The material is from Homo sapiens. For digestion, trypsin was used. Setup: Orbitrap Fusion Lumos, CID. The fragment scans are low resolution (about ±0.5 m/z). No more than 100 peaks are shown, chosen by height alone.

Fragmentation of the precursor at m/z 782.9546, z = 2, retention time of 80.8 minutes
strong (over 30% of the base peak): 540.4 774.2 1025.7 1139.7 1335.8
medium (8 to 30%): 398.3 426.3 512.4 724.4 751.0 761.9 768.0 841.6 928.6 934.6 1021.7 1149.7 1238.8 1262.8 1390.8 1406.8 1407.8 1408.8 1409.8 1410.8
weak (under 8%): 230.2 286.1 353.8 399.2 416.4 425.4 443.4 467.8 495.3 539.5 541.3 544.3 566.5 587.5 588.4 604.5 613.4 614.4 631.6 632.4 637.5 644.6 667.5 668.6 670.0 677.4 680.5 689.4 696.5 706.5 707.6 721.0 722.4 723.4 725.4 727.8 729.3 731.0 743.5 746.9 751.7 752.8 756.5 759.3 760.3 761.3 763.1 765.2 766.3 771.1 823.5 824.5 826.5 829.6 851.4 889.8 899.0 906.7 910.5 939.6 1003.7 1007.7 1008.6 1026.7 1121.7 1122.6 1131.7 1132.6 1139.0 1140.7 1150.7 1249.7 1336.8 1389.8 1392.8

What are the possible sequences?
[TMT6plex]-PVNPSPLSQLQR
Match confidence: 99%

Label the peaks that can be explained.
* 416.4 = y3 +LQR
* 544.3 = y4 +Q
* 631.6 = y5 +S
* 841.6 = y7 +PL
* 928.6 = y8 +S
* 1025.7 = y9 +P
* 1139.7 = y10 +N
* 1238.8 = y11 +V
* 426.3 = b2 +[TMT6plex]-PV
* 540.4 = b3 +N
* 637.5 = b4 +P
* 724.4 = b5 +S
* 934.6 = b7 +PL
* 1021.7 = b8 +S
* 1149.7 = b9 +Q
* 1262.8 = b10 +L
* 1390.8 = b11 +Q
* 824.5 = y7-17
* 910.5 = y8-18
* 1007.7 = y9-18
* 1122.6 = y10-17
* 706.5 = b5-18
* 1131.7 = b9-18
* 512.4 = a3
* 696.5 = a5
* 906.7 = a7
* 398.3 = a2 or y3-18
* 774.2 = p-18^2
* 541.3 = b3 13C
* 707.6 = b5-18 13C
* 725.4 = b5 13C
* 1026.7 = y9 13C
* 1132.6 = b9-18 13C
* 1140.7 = y10 13C
* 1150.7 = b9 13C

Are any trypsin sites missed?
Count: 0.

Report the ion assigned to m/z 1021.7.
The peak at m/z 1021.7 is the ion b8, which here means the first 8 residues (PVNPSPLS), charge 1+.